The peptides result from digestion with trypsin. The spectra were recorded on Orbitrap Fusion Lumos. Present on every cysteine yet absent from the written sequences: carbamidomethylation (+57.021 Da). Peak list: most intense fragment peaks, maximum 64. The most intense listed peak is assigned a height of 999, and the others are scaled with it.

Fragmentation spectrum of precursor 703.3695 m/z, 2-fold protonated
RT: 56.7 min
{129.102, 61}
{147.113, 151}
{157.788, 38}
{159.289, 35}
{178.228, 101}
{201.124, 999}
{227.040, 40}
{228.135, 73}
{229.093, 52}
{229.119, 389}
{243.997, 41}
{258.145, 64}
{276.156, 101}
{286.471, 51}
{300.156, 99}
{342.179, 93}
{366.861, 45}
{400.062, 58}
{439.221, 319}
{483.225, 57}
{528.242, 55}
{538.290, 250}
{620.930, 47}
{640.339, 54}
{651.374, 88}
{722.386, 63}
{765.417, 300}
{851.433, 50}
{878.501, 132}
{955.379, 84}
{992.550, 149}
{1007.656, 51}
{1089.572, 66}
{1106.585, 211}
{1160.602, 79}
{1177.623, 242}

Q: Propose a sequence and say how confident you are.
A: DIANNINIVYEK
P(correct): 0.99

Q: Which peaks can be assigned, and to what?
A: [(147.113, "y1"), (276.156, "y2"), (439.221, "y3"), (538.290, "y4"), (651.374, "y5"), (765.417, "y6"), (878.501, "y7"), (992.550, "y8"), (1106.585, "y9"), (1177.623, "y10"), (229.119, "b2"), (300.156, "b3"), (528.242, "b5"), (129.102, "y1-H2O"), (258.145, "y2-H2O"), (1160.602, "y10-NH3"), (851.433, "b8-NH3"), (201.124, "a2"), (228.135, "internal NI"), (229.093, "internal NN"), (342.179, "internal NNI")]

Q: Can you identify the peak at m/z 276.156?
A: The annotation at m/z 276.156 is y2, which stands for the last 2 residues (EK), charge 1+.

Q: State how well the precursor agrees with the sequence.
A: The m/z should be 703.3697 in theory, so the error is -0.3 ppm.

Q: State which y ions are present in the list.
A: y1, y2, y3, y4, y5, y6, y7, y8, y9 and y10.